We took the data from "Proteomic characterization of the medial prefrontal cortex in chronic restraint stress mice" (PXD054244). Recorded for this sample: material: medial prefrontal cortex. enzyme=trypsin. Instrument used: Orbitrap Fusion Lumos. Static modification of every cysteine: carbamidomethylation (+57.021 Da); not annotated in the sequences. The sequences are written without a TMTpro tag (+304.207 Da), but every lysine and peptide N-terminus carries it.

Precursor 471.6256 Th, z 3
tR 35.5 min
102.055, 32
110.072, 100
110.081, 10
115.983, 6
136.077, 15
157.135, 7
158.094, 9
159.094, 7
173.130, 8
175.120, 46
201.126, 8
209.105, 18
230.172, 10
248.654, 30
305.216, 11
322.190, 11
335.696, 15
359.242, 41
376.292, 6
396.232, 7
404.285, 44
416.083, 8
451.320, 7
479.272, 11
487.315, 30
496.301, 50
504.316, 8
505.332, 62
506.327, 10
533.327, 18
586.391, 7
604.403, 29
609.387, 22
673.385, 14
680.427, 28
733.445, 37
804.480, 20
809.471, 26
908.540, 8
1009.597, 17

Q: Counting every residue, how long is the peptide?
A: 10 residues in total.

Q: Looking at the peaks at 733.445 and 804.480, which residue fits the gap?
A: A difference of 71.035 is observed; it matches alanine (A), residue mass 71.037.

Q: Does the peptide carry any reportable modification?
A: No, nothing to report.

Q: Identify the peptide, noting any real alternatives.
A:
  VTVEALHALR (99%)

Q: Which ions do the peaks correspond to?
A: 102.055 is immonium E; 110.072 is immonium H; 158.094 is y1-NH3; 173.130 is int(TV-CO); 175.120 is y1; 201.126 is int(TV); 209.105 is int(HA); 248.654 is y4++; 305.216 is whole tag; 322.190 is int(ALH); 359.242 is y3; 376.292 is a1; 396.232 is y7-H2O++; 404.285 is b1; 479.272 is y4-NH3; 487.315 is b2-H2O; 496.301 is y4; 505.332 is b2; 586.391 is b3-H2O; 604.403 is b3; 609.387 is y5; 680.427 is y6; 733.445 is b4; 804.480 is b5; 809.471 is y7; 908.540 is y8; 1009.597 is y9

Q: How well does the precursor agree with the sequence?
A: The m/z should be 471.6230 in theory, so the error is +5.5 ppm.

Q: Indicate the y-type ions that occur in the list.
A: y1, y3, y4, y5, y6, y7, y8 and y9.

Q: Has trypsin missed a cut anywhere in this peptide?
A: No, none.